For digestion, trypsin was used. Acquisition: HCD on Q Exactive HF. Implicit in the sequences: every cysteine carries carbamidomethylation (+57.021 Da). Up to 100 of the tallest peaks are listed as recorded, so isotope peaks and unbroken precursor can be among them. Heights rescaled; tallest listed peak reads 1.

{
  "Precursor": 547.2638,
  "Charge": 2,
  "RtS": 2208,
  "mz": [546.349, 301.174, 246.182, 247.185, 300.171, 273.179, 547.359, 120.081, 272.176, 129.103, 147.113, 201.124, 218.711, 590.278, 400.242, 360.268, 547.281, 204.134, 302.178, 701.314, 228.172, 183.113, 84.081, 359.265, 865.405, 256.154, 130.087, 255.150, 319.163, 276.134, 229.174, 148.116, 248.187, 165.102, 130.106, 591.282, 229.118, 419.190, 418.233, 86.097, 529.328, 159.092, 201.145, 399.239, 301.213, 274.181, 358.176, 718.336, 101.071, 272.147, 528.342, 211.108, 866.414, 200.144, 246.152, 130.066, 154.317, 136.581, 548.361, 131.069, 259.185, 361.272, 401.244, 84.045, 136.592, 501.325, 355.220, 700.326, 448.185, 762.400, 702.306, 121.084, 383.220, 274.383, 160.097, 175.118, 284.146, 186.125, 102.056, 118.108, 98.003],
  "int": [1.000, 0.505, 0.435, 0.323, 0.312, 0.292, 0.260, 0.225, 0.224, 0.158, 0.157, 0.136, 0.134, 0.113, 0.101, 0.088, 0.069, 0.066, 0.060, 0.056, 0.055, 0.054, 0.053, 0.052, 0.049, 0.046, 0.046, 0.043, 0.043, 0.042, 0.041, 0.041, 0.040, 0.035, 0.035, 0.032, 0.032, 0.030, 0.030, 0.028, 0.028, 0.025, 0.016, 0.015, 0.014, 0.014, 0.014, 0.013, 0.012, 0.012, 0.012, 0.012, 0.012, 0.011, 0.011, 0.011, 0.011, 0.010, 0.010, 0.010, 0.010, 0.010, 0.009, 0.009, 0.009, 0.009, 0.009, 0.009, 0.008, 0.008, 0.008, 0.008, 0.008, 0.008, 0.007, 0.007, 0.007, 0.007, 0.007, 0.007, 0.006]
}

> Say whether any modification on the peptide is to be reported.
No modification to report.

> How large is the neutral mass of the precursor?
1092.513 Da, where the mass equals 2 times (m/z − 1.00728).

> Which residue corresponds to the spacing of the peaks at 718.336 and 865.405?
A residue mass of 147.068, that of phenylalanine (F), matches the observed gap of 147.069.

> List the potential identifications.
EVFQGDVDGK, probability 0.99

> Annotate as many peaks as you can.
{"147.11": "y1+", "204.13": "y2+", "319.16": "y3+", "418.23": "y4+", "590.28": "y6+", "718.34": "y7+", "865.41": "y8+", "229.12": "b2+", "129.10": "y1-H2O+", "130.09": "y1-NH3+", "186.13": "y2-H2O+", "700.33": "y7-H2O+", "701.31": "y7-NH3+", "211.11": "b2-H2O+", "358.18": "b3-H2O+", "102.06": "a1+", "201.12": "a2+", "448.19": "internal-FQGD", "84.05": "immonium E-H2O", "84.08": "immonium K-NH3", "101.07": "immonium Q", "120.08": "immonium F", "121.08": "immonium F isotope", "130.11": "y1-H2O+ isotope", "148.12": "y1+ isotope", "591.28": "y6+ isotope", "866.41": "y8+ isotope"}

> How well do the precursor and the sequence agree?
The calculated m/z is 547.2617, so the error is +3.9 ppm.

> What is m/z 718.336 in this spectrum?
m/z 718.336 is assigned as y7+, that is, the last 7 residues (QGDVDGK), charge 1+.

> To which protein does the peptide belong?
Protein 4.1 homolog (cora, Q9V8R9), residues 844 to 853.